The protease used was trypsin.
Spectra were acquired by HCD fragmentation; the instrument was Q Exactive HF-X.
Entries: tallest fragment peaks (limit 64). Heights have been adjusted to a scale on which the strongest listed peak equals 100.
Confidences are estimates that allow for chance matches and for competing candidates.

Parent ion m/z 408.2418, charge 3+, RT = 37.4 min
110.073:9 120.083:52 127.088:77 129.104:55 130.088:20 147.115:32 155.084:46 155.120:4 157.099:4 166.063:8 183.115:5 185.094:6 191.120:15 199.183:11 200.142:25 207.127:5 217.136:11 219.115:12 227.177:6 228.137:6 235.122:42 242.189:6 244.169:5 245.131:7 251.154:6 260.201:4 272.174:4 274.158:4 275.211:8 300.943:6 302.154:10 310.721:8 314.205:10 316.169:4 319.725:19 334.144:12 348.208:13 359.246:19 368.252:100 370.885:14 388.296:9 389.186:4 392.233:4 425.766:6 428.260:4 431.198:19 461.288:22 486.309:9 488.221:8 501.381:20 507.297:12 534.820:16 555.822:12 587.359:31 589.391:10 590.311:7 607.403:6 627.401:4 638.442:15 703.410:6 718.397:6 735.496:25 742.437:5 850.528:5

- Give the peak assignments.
  imm. H (110.073), imm. F (120.083), a2 (127.088), y1-H2O (129.104), y1-NH3 (130.088), y1 (147.115), b2 (155.084), int FA-CO (191.120), int LL-CO (199.183), int PH-CO (207.127), int PF-CO (217.136), int FA (219.115), int LL (227.177), int PH (235.122), int LK (242.189), int PF (245.131), int HL (251.154), a3 (274.158), y2 (275.211), b3 (302.154), int PFA (316.169), y5++ (319.725), int FAD (334.144), int PHL (348.208), y6++ (368.252), y3 (388.296), y7++ (425.766), int PFAD (431.198), y8++ (461.288), b5 (488.221), y4 (501.381), y9++ (534.820), int PHLLK (589.391), y5 (638.442), y6 (735.496), y7 (850.528)

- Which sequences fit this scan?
    GPFADPHLLKK (very high)

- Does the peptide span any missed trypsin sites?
  Missed cleavage count: 1; located after K10.

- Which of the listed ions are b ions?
  b2, b3 and b5.